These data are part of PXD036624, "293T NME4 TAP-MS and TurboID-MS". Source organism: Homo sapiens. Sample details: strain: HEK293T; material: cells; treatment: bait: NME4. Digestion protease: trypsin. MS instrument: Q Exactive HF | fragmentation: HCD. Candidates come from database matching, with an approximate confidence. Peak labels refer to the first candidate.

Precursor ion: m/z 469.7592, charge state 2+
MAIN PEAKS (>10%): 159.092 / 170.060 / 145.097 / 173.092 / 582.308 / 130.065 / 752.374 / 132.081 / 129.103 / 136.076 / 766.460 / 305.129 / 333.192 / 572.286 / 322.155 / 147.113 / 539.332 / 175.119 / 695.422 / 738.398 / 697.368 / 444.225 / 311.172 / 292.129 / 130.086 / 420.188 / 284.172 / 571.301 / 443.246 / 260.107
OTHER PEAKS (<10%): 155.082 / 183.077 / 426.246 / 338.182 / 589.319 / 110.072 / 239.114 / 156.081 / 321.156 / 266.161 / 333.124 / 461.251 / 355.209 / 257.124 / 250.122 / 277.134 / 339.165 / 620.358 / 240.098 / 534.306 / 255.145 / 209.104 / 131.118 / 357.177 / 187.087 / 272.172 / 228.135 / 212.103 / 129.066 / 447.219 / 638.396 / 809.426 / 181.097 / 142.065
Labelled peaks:
175.119	y1 +R
272.172	y2 +P
582.308	y4 +FY
255.145	y2-NH3
461.251	parent-NH3++
136.076	immonium Y
Possible peptides:
* KEVFYPR (confidence 0.55)
* LQYYVPR (confidence 0.10)